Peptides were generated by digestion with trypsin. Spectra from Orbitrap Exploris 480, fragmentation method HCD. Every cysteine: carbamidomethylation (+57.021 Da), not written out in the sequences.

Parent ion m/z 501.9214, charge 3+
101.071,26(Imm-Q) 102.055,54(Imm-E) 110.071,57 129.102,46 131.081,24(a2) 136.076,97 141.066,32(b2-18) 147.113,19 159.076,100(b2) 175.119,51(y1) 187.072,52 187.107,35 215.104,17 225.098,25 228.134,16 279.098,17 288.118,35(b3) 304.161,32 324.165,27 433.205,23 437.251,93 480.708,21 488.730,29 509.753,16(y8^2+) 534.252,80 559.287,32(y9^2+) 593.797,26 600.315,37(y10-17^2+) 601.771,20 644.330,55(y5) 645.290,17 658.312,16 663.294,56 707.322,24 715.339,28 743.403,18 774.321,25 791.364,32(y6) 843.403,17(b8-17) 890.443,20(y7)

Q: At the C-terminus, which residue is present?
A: The residue is arginine (R).

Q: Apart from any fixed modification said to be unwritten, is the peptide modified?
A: Yes: oxidation on M8.

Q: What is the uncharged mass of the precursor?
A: Take the m/z, subtract 1.00728, multiply what remains by 3, and you get 1502.742 Da.

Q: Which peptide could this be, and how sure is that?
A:
  TGEVVQVM[Oxidation]PKEDR	99%
Looks chimeric with: HSVLYDQETEER, charge 3, m/z 502.57; its peaks: 225.098 is b2, 304.161 is y2, 324.165 is b3, 433.205 is y3, 437.251 is b4, 534.252 is y4, 663.294 is y5, 715.339 is b6